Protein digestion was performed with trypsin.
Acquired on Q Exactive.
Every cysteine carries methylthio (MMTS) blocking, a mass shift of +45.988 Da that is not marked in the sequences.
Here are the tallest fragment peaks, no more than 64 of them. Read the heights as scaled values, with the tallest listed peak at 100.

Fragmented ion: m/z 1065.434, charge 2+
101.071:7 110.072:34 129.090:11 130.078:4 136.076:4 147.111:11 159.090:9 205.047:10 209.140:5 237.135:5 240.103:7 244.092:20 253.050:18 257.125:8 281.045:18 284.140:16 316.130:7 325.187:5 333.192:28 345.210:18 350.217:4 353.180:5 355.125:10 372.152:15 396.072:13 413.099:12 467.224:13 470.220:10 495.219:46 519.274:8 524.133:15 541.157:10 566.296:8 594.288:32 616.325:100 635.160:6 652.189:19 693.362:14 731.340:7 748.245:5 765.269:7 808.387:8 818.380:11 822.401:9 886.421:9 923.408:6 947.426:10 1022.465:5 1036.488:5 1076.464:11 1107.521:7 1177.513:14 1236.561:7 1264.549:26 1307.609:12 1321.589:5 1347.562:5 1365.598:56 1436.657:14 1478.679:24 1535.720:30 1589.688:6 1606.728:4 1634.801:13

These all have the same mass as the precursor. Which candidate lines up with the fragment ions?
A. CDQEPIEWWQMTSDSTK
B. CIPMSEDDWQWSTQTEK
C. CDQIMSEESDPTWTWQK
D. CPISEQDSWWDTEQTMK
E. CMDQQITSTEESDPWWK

The answer is E, CMDQQITSTEESDPWWK. Matches (b and y ions) = 1 for A, 1 for B, 1 for C, 1 for D and 17 for E.

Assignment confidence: 99%
Peaks accounted for: 147.11 [y1+] | 333.19 [y2+] | 519.27 [y3+] | 616.33 [y4+] | 818.38 [y6+] | 947.43 [y7+] | 1076.46 [y8+] | 1177.51 [y9+] | 1264.55 [y10+] | 1365.60 [y11+] | 1478.68 [y12+] | 1606.73 [y13+] | 281.05 [b2+] | 396.07 [b3+] | 524.13 [b4+] | 652.19 [b5+] | 765.27 [b6+] | 635.16 [b5-NH3+] | 748.25 [b6-NH3+] | 253.05 [a2+] | 244.09 [int. DQ] | 257.13 [int. QQ] | 284.14 [int. PW] | 372.15 [int. DQQ] | 470.22 [int. PWW] | 101.07 [imm Q] | 159.09 [imm W]
Likely co-fragmented peptide: DELHVVEAEALDYEGNPTK, 2+, precursor 1065.00. Ions: 495.22 [b4+] | 594.29 [b5+] | 693.36 [b6+] | 808.39 [y7+] | 822.40 [b7+] | 923.41 [y8+] | 1036.49 [y9+] | 1307.61 [y12+] | 1436.66 [y13+] | 1535.72 [y14+] | 1634.80 [y15+]